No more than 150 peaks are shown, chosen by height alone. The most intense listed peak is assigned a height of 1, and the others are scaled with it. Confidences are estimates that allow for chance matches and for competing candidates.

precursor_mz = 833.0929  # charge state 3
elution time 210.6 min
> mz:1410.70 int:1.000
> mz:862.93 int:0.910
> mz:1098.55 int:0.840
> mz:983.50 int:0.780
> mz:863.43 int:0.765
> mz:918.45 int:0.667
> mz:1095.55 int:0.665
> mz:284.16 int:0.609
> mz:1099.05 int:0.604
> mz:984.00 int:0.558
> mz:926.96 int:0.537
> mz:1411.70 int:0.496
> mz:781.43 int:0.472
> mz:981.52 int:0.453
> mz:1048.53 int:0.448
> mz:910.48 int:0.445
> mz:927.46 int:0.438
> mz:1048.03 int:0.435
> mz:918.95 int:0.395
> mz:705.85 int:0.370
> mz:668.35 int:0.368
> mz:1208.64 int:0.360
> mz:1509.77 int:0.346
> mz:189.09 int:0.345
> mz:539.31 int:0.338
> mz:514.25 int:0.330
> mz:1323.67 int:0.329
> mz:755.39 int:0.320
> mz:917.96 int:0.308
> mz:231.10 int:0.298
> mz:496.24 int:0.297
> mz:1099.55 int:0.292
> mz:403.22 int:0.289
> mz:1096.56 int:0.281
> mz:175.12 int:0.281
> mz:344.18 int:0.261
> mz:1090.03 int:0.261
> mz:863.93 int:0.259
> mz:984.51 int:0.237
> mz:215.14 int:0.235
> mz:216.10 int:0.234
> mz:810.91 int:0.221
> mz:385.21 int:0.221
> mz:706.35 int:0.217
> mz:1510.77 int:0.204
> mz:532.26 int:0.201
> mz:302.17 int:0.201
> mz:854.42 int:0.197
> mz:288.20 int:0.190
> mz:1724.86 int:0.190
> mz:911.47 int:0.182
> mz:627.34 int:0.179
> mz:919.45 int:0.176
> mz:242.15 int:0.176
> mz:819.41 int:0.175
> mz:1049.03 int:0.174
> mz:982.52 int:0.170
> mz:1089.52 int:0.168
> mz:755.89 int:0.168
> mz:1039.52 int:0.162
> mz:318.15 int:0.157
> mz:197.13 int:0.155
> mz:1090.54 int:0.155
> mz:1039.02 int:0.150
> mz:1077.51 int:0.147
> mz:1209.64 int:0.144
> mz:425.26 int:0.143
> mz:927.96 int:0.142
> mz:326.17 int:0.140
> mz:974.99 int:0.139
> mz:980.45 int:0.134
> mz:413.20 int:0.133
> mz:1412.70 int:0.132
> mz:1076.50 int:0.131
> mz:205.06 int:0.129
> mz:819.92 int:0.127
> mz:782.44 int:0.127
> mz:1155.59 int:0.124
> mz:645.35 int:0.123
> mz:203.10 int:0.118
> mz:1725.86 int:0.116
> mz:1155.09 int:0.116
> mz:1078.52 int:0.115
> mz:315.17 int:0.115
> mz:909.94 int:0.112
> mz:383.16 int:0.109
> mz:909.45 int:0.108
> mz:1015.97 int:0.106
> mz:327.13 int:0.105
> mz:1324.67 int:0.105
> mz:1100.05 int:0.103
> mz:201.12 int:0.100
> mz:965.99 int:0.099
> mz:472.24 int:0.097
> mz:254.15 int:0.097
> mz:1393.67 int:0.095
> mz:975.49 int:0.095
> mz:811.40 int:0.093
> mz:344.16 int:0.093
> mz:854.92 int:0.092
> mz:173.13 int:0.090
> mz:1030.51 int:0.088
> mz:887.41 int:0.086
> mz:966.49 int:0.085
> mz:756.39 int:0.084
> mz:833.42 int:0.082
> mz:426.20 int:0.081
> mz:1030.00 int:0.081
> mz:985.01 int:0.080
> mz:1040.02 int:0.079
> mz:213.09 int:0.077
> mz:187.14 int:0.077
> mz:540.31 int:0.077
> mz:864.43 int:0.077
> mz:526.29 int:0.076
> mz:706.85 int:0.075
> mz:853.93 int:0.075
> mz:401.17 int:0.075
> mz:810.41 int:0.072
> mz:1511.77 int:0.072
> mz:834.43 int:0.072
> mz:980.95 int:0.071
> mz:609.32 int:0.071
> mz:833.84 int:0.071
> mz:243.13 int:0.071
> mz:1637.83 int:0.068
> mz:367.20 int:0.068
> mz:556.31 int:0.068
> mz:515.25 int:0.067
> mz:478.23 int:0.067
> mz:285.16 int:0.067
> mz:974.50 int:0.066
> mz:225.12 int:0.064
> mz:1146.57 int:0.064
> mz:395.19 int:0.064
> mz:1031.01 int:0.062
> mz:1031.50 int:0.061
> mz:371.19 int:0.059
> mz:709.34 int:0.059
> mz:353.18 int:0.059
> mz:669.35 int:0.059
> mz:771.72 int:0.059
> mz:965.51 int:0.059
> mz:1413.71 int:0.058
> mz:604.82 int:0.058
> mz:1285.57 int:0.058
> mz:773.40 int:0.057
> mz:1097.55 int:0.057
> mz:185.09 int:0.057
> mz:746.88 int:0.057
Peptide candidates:
#1 TSITELQSQVSDLNAELENHLR (confidence 0.99)
Chemical formula: C104H173N31O40; Share of listed intensity explained: 87%; Backbone bonds with an ion: 20 of 21; Organism: Drosophila melanogaster; Precursor neutral mass: 2496.257 Da
Assignments: 173.13 [int SI-CO] | 175.12 [y(1)] | 187.14 [int IT-CO] | 189.09 [b(2)] | 197.13 [int IT-H2O] | 201.12 [int SI] | 203.10 [int TE-CO] | 213.09 [int TE-H2O] | 215.14 [int IT] | 216.10 [int QS] | 225.12 [int EL-H2O] | 231.10 [int TE] | 242.15 [int LQ] | 243.13 [int EL] | 284.16 [b(3)-H2O] | 285.16 [b(3)-H2O M+1] | 288.20 [y(2)] | 302.17 [b(3)] | 315.17 [int SQV] | 326.17 [int ITE-H2O] | 344.16 [int QSQ] | 344.18 [int ITE] | 353.18 [int ELQ-H2O] | 371.19 [int ELQ] | 385.21 [b(4)-H2O] | 403.22 [b(4)] | 425.26 [y(3)] | 472.24 [int TELQ] | 514.25 [b(5)-H2O] | 515.25 [b(5)-H2O M+1] | 532.26 [b(5)] | 539.31 [y(4)] | 540.31 [y(4) M+1] | 604.82 [y(10)²⁺] | 627.34 [b(6)-H2O] | 645.35 [b(6)] | 668.35 [y(5)] | 669.35 [y(5) M+1] | 705.85 [y(12)²⁺] | 706.35 [y(12)²⁺ M+1] | 706.85 [y(12)²⁺ M+2] | 746.88 [y(13)-NH3²⁺] | 755.39 [y(13)²⁺] | 755.89 [y(13)²⁺ M+1] | 756.39 [y(13)²⁺ M+2] | 773.40 [b(7)] | 781.43 [y(6)] | 782.44 [y(6) M+1] | 810.41 [y(14)-H2O²⁺] | 810.91 [y(14)-NH3²⁺] | 811.40 [y(14)-NH3²⁺ M+1] | 819.41 [y(14)²⁺] | 819.92 [y(14)²⁺ M+1] | 853.93 [y(15)-H2O²⁺] | 854.42 [y(15)-NH3²⁺] | 854.92 [y(15)-NH3²⁺ M+1] | 862.93 [y(15)²⁺] | 863.43 [y(15)²⁺ M+1] | 863.93 [y(15)²⁺ M+2] | 864.43 [y(15)²⁺ M+3] | 910.48 [y(7)] | 911.47 [y(7) M+1] | 917.96 [y(16)-H2O²⁺] | 918.45 [y(16)-NH3²⁺] | 918.95 [y(16)-NH3²⁺ M+1] | 919.45 [y(16)-NH3²⁺ M+2] | 926.96 [y(16)²⁺] | 927.46 [y(16)²⁺ M+1] | 927.96 [y(16)²⁺ M+2] | 974.50 [y(17)-H2O²⁺] | 974.99 [y(17)-NH3²⁺] | 975.49 [y(17)-NH3²⁺ M+1] | 981.52 [y(8)] | 982.52 [y(8) M+1] | 983.50 [y(17)²⁺] | 984.00 [y(17)²⁺ M+1] | 984.51 [y(17)²⁺ M+2] | 985.01 [y(17)²⁺ M+3] | 1039.02 [y(18)-H2O²⁺] | 1039.52 [y(18)-H2O²⁺ M+1] | 1040.02 [y(18)-H2O²⁺ M+2] | 1048.03 [y(18)²⁺] | 1048.53 [y(18)²⁺ M+1] | 1049.03 [y(18)²⁺ M+2] | 1090.03 [y(19)-NH3²⁺] | 1090.54 [y(19)-NH3²⁺ M+1] | 1095.55 [y(9)] | 1096.56 [y(9) M+1] | 1097.55 [y(9) M+2] | 1098.55 [y(19)²⁺] | 1099.05 [y(19)²⁺ M+1] | 1099.55 [y(19)²⁺ M+2] | 1100.05 [y(19)²⁺ M+3] | 1146.57 [y(20)-NH3²⁺] | 1155.09 [y(20)²⁺] | 1155.59 [y(20)²⁺ M+1] | 1208.64 [y(10)] | 1209.64 [y(10) M+1] | 1323.67 [y(11)] | 1324.67 [y(11) M+1] | 1393.67 [y(12)-NH3] | 1410.70 [y(12)] | 1411.70 [y(12) M+1] | 1412.70 [y(12) M+2] | 1413.71 [y(12) M+3] | 1509.77 [y(13)] | 1510.77 [y(13) M+1] | 1511.77 [y(13) M+2] | 1637.83 [y(14)] | 1724.86 [y(15)] | 1725.86 [y(15) M+1]

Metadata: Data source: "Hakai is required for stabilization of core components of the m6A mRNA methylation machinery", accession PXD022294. Sample species: Drosophila melanogaster. Protease for the digest: trypsin. The mass spectrometer used was Q Exactive Plus, with HCD as the fragmentation method.